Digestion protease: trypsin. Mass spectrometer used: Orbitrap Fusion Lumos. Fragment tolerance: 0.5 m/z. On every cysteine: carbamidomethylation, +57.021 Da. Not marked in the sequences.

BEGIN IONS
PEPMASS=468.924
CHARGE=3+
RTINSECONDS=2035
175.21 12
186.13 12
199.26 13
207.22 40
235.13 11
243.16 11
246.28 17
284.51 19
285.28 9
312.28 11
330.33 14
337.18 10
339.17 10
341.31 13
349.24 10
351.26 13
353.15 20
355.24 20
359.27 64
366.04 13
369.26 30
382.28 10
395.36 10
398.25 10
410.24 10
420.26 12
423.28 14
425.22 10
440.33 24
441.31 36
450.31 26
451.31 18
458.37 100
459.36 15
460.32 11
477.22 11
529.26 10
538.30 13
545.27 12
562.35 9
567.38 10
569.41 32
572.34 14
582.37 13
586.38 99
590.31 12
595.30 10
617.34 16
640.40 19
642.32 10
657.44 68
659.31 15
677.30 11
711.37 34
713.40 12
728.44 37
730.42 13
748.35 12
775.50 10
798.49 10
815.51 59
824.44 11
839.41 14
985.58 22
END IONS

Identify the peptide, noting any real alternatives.
SFNAGLSAAQVLAR - firm, 99%

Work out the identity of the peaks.
y_1 +R = 175.21; y_2 +A = 246.28; y_3 +L = 359.27; y_4 +V = 458.37; y_5 +Q = 586.38; y_6 +A = 657.44; y_7 +A = 728.44; y_8 +S = 815.51; y_10 +GL = 985.58; b_2 +SF = 235.13; b_3 +N = 349.24; b_4 +A = 420.26; b_5 +G = 477.22; b_6 +L = 590.31; b_7 +S = 677.30; b_7^2+ = 339.17; b_8 +A = 748.35; b_9^2+ +A = 410.24; y_4-18 = 440.33; y_4-17 = 441.31; y_5-17 = 569.41; y_6-17 = 640.40; y_8-17 = 798.49; b_6-18 = 572.34; b_7-18^2+ = 330.33; b_8-18 = 730.42; a_2 = 207.22; a_6 = 562.35; y_13^2+ or b_7-18 = 659.31; y_4 isotope = 459.36

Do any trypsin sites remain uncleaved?
None were missed.

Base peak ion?
That's y_4 at m/z 458.37, in other words the last 4 residues (VLAR), charge 1+.

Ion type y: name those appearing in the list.
y1, y2, y3, y4, y5, y6, y7, y8 and y10.